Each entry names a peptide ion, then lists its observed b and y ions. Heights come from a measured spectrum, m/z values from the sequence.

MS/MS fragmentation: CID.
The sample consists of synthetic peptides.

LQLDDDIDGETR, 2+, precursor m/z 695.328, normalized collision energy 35
	1148.507: 10000 y(10)
	1035.422: 4099 y(9)
	577.258: 2500 y(5)
	242.150: 2400 b(2)
	462.231: 1899 y(4)
	920.396: 1801 y(8)
	805.369: 1300 y(7)
	276.167: 900 y(2)
	638.786: 800 y(11)++
	928.426: 800 b(8)
	355.234: 700 b(3)
	813.399: 700 b(7)
	585.288: 600 b(5)
	574.757: 500 y(10)++
	1114.490: 500 b(10)
	470.261: 400 b(4)
	690.342: 200 y(6)
	1215.538: 200 b(11)
	405.209: 100 y(3)
	700.315: 100 b(6)

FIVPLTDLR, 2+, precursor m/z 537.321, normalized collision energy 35
	714.414: 10000 y(6)
	261.160: 4099 b(2)
	360.228: 3301 b(3)
	813.483: 2900 y(7)
	407.245: 2200 y(7)++
	357.711: 800 y(6)++
	288.203: 500 y(2)
	504.278: 400 y(4)
	786.440: 400 b(7)
	617.362: 100 y(5)

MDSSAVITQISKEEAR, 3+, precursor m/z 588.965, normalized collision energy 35
	817.423: 10000 y(15)++
	759.910: 6899 y(14)++
	760.369: 6401 b(14)++
	637.359: 4299 y(11)++
	672.878: 3501 y(12)++
	716.394: 2500 y(13)++
	247.075: 1700 b(2)
	531.283: 1600 y(9)++
	492.176: 900 b(5)
	480.759: 700 y(8)++
	719.368: 700 y(6)
	504.241: 600 y(4)
	375.199: 500 y(3)
	246.156: 400 y(2)
	334.107: 300 b(3)
	360.188: 300 y(6)++
	704.328: 300 b(7)
	175.119: 200 y(1)
	316.672: 200 y(5)++
	416.730: 200 y(7)++
	421.139: 200 b(4)
	695.848: 200 b(13)++
	805.376: 200 b(8)
	933.435: 200 b(9)
	631.326: 100 b(12)++
	632.336: 100 y(5)
	795.888: 100 b(15)++
	832.452: 100 y(7)
	960.511: 100 y(8)

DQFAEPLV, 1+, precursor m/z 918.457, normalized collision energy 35
	801.378: 10000 b(7)
	591.241: 8198 b(5)
	688.294: 1500 b(6)
	328.223: 1400 y(3)
	457.266: 1100 y(4)
	391.161: 700 b(3)
	675.371: 700 y(6)
	803.430: 600 y(7)
	462.198: 400 b(4)
	528.303: 300 y(5)

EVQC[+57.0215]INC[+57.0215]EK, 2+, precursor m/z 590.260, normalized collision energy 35
	550.229: 10000 y(4)
	476.205: 6201 y(7)++
	823.344: 5400 y(6)
	436.186: 2600 y(3)
	663.313: 2500 y(5)
	951.402: 1000 y(7)
	630.292: 800 b(5)
	357.177: 600 b(3)
	276.155: 400 y(2)
	517.208: 300 b(4)
	229.118: 200 b(2)
	412.175: 200 y(6)++
	525.739: 200 y(8)++
	744.334: 200 b(6)
	904.365: 200 b(7)
	1033.408: 200 b(8)

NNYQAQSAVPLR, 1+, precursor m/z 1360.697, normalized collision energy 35
	1132.611: 10000 y(10)
	1246.654: 6602 y(11)
	976.448: 6001 b(9)
	841.489: 4700 y(8)
	555.361: 3401 y(5)
	969.548: 3101 y(9)
	770.452: 2500 y(7)
	877.380: 2200 b(8)
	484.324: 1500 y(4)
	719.311: 1500 b(6)
	520.215: 1400 b(4)
	642.393: 1400 y(6)
	591.252: 1100 b(5)
	385.256: 900 y(3)
	806.343: 800 b(7)
	392.156: 600 b(3)

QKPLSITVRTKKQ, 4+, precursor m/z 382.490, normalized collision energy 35
	504.314: 10000 y(4)
	430.769: 8398 y(7)++
	487.311: 3201 y(8)++
	530.827: 3101 y(9)++
	325.210: 1100 y(8)+++
	354.214: 800 b(3)
	460.961: 700 b(12)+++
	424.266: 600 y(11)+++
	467.298: 500 b(4)
	635.896: 500 y(11)++
	418.263: 300 b(11)+++
	562.843: 300 b(10)++
	129.084: 200 b(2)++
	147.076: 200 y(1)
	220.810: 200 y(5)+++
	334.211: 200 b(6)++
	341.882: 200 b(9)+++
	554.330: 200 b(5)
	277.668: 100 b(5)++

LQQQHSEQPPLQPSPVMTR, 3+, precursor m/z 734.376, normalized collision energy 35
	707.857: 10000 b(12)++
	611.834: 9502 y(11)++
	787.413: 6602 y(7)
	979.459: 5200 b(8)
	980.489: 2700 y(17)++
	643.828: 1801 b(11)++
	603.328: 1200 y(5)
	915.472: 800 y(8)
	538.760: 700 b(9)++
	394.210: 600 y(7)++
	587.286: 500 b(10)++
	916.460: 500 y(16)++
	690.360: 400 y(6)
	1125.609: 400 y(10)
	458.239: 300 y(8)++
	490.233: 300 b(8)++
	635.326: 300 b(5)
	963.481: 300 b(17)++
	1414.707: 300 b(12)
	407.207: 200 y(3)
	506.276: 200 y(4)
	563.308: 200 y(10)++
	675.864: 200 y(12)++
	722.358: 200 b(6)
	756.384: 200 b(13)++
	799.900: 200 b(14)++
	851.401: 200 b(7)
	852.430: 200 y(15)++
	897.960: 200 b(16)++
	1028.556: 200 y(9)
	1222.661: 200 y(11)
	1286.649: 200 b(11)
	1076.512: 100 b(9)

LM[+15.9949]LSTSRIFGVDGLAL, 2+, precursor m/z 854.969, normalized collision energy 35
	789.421: 10000 b(15)++
	753.903: 6499 b(14)++
	1221.666: 6201 b(11)
	1065.576: 4099 b(9)
	918.508: 2500 b(8)
	697.361: 2200 b(13)++
	791.430: 2000 y(8)
	724.909: 1899 y(14)++
	644.361: 1801 y(7)
	798.427: 1700 y(15)++
	805.424: 1400 b(7)
	488.271: 1200 y(5)
	1336.693: 1200 b(12)
	1122.598: 700 b(10)
	1448.811: 700 y(14)
	611.337: 600 b(11)++
	1147.647: 600 y(11)
	904.514: 500 y(9)
	587.340: 400 y(6)
	668.850: 400 b(12)++
	1060.615: 400 y(10)
	1248.695: 400 y(12)
	1335.727: 400 y(13)
	1393.714: 400 b(13)
	374.211: 300 b(3)
	261.127: 200 b(2)
	373.245: 200 y(4)
	461.243: 200 b(4)
	530.811: 200 y(10)++
	562.291: 200 b(5)
	574.327: 200 y(11)++
	624.851: 200 y(12)++
	649.323: 200 b(6)
	316.223: 100 y(3)
	1506.798: 100 b(14)

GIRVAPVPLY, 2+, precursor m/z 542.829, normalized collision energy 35
	693.441: 10000 b(7)
	392.218: 7700 y(3)
	452.292: 6201 b(9)++
	395.750: 2500 b(8)++
	514.319: 1400 y(9)++
	903.577: 1200 b(9)
	497.319: 800 b(5)
	491.286: 600 y(4)
	588.339: 500 y(5)
	182.081: 300 y(1)
	457.777: 200 y(8)++
	297.690: 100 b(6)++
	426.282: 100 b(4)

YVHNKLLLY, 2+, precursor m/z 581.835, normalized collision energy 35
	491.298: 10000 b(8)++
	450.769: 6299 y(7)++
	868.504: 2400 b(7)
	295.165: 1000 y(2)
	900.530: 1000 y(7)
	981.588: 1000 b(8)
	763.471: 900 y(6)
	755.420: 800 b(6)
	400.198: 700 b(3)
	434.756: 700 b(7)++
	500.303: 500 y(8)++
	182.081: 300 y(1)
	263.139: 200 b(2)
	382.239: 200 y(6)++
	642.336: 200 b(5)
	649.428: 200 y(5)
	514.241: 100 b(4)

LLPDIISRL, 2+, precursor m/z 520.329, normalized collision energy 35
	407.245: 10000 y(7)++
	813.483: 2800 y(7)
	454.782: 2300 b(8)++
	227.175: 800 b(2)
	463.787: 300 y(8)++
	488.319: 300 y(4)
	908.556: 300 b(8)
	288.203: 200 y(2)
	375.235: 200 y(3)
	552.339: 200 b(5)
	665.423: 200 b(6)
	752.455: 100 b(7)